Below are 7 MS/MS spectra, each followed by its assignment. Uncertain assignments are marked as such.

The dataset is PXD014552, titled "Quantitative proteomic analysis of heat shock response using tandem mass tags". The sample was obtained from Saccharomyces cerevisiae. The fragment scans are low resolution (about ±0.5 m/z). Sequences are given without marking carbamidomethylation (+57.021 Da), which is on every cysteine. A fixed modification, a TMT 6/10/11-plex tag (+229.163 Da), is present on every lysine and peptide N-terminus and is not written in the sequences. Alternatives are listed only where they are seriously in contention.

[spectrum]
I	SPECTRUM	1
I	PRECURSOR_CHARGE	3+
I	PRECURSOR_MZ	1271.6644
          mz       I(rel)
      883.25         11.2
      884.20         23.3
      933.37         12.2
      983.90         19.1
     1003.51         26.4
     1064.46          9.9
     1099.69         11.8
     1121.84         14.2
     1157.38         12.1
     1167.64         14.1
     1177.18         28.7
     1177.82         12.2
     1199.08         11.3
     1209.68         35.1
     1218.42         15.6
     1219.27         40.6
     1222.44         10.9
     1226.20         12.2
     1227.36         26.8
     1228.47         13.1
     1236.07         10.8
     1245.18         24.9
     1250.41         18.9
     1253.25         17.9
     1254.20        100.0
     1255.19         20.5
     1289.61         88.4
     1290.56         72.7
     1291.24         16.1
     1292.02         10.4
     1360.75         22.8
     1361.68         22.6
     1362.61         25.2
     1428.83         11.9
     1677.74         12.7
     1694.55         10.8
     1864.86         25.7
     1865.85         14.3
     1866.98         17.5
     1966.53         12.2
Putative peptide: no peptide assigned

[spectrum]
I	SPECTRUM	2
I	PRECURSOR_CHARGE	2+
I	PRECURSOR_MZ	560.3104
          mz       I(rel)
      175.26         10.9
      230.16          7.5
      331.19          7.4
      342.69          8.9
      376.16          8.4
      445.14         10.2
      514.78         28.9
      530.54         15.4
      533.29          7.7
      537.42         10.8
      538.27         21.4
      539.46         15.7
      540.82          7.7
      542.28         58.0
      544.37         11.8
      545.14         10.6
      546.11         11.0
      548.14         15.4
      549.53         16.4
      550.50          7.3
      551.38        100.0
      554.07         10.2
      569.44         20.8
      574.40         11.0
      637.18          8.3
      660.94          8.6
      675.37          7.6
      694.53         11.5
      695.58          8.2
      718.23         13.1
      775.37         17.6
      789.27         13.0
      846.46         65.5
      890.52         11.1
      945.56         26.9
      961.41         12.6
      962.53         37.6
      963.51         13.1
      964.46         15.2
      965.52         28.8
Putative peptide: TNLCGAVR - 0.99
Molecular formula: C43[13C]4H83N14[15N]O14S | Precursor mass error: -0.6 ppm | Bond coverage: 6 of 7 | Organism: Saccharomyces cerevisiae
Peak assignments:
175.26,y1
331.19,b1
445.14,b2
530.54,a3
551.38,precursor-H2O(2+)
675.37,y6
718.23,b4
775.37,b5
789.27,y7
846.46,b6
945.56,b7

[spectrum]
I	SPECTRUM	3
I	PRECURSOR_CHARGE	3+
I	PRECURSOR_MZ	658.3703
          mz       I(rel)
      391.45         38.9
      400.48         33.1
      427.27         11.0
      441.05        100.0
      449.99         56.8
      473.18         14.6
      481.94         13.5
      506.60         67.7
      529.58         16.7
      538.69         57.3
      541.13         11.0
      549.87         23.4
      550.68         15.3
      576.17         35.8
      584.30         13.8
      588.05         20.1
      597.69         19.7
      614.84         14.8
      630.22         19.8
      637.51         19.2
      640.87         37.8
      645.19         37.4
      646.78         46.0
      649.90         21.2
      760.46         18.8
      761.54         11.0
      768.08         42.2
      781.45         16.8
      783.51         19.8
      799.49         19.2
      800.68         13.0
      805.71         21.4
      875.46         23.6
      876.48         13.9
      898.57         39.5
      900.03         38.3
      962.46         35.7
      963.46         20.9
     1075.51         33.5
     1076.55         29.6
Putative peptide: LIQNTVLSDDPILM(ox)R - 0.99
Molecular formula: C83[13C]4H150N21[15N]O27S | Precursor mass error: +1.2 ppm | Bond coverage: 8 of 14 | Organism: Saccharomyces cerevisiae
Peak assignments:
481.94,y8(2+)
506.60,b7(2+)
538.69,y9(2+)
549.87,b8(2+)
584.30,b3
588.05,y10(2+)
645.19,y5
760.46,y6
761.54,y6 isotope
781.45,b5-H2O
799.49,b5
875.46,y7
876.48,y7 isotope
898.57,b6
900.03,b14(2+)
962.46,y8
963.46,y8 isotope
1075.51,y9

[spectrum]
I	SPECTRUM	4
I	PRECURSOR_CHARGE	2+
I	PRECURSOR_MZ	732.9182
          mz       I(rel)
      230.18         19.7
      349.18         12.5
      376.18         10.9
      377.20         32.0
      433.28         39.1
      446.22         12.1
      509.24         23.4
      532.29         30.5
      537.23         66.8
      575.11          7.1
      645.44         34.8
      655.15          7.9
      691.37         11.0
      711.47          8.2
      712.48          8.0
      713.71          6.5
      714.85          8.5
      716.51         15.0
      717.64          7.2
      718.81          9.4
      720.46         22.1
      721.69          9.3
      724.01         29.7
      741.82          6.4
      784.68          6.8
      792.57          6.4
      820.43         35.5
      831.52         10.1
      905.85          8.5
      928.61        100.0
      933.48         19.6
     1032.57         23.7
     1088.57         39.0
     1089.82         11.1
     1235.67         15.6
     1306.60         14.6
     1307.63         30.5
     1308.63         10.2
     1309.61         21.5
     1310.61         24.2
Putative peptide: FCPGEIVGK - 0.99
Molecular formula: C61[13C]8H111N13[15N]2O17S | Precursor mass error: +0.4 ppm | Bond coverage: 8 of 8 | Organism: Saccharomyces cerevisiae
Peak assignments:
349.18,a1
376.18,y1
377.20,b1
433.28,y2
509.24,a2
532.29,y3
537.23,b2
645.44,y4
691.37,b4
724.01,precursor-H2O(2+)
820.43,b5
831.52,y6
928.61,y7
933.48,b6
1032.57,b7
1088.57,y8

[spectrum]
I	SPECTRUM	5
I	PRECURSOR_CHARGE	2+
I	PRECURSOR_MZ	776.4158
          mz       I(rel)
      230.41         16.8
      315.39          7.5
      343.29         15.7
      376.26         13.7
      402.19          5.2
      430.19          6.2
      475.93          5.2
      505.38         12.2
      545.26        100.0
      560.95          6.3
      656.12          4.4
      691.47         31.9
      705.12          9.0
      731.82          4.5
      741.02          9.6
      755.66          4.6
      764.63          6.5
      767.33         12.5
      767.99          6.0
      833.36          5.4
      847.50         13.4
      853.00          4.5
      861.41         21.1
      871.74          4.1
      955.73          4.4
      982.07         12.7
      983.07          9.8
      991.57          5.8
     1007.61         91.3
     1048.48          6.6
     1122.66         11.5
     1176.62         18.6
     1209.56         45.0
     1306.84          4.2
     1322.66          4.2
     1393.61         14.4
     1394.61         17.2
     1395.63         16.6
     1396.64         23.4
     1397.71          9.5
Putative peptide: ISDCGVWEK - 0.99
Molecular formula: C63[13C]8H112N14[15N]2O20S | Precursor mass error: +0.1 ppm | Bond coverage: 7 of 8 | Organism: Saccharomyces cerevisiae
Peak assignments:
315.39,a1
343.29,b1
376.26,y1
402.19,a2
430.19,b2
505.38,y2
545.26,b3
691.47,y3
767.33,precursor-H2O(2+)
847.50,y5
861.41,b6
1007.61,y6
1122.66,y7
1176.62,b8
1209.56,y8

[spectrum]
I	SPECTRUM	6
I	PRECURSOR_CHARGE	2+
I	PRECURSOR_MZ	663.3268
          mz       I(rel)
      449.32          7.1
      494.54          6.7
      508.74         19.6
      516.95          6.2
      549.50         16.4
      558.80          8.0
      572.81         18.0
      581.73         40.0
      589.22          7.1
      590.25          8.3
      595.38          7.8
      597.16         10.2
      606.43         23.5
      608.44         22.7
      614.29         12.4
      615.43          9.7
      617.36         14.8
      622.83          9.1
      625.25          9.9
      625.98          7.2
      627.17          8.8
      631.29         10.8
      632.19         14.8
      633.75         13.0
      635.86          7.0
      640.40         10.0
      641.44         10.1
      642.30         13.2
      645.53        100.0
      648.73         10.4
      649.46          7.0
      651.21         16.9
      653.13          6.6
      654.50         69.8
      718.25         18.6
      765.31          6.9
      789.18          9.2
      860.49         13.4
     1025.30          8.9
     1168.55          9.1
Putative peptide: ACQEAARQY - 0.99
Molecular formula: C52[13C]4H89N16[15N]O18S | Precursor mass error: -0.5 ppm | Bond coverage: 6 of 8 | Organism: Saccharomyces cerevisiae
Peak assignments:
449.32,y3-NH3
572.81,b8(2+)
589.22,b3
608.44,y5
654.50,precursor-H2O(2+)
718.25,b4
789.18,b5
860.49,b6
1025.30,y8

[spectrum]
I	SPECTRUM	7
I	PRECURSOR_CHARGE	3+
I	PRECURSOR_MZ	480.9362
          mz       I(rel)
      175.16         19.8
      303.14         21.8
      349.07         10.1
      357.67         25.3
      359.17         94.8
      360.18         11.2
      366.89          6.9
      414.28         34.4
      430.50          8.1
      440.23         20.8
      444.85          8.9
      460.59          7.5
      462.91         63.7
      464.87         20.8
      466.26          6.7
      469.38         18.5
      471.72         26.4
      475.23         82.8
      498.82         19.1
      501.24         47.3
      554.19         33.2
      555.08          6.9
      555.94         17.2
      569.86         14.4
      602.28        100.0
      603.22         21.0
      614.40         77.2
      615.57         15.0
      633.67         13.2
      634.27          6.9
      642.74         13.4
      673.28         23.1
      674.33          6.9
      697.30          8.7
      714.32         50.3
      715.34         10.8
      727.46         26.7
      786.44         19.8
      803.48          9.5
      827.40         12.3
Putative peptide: TVAILCNHQR - 0.99
Molecular formula: C58[13C]4H106N19[15N]O17S | Precursor mass error: -0.2 ppm | Bond coverage: 7 of 9 | Organism: Saccharomyces cerevisiae
Peak assignments:
175.16,y1
303.14,y2
357.67,y5(2+)
414.28,y6(2+)
440.23,y3
475.23,precursor-H2O(3+)
501.24,b7(2+) or b3
554.19,y4
555.08,y4 isotope
555.94,y9(2+)
569.86,b8(2+)
614.40,b4
615.57,b4 isotope
634.27,b9(2+)
697.30,y5-NH3
714.32,y5
715.34,y5 isotope
727.46,b5
827.40,y6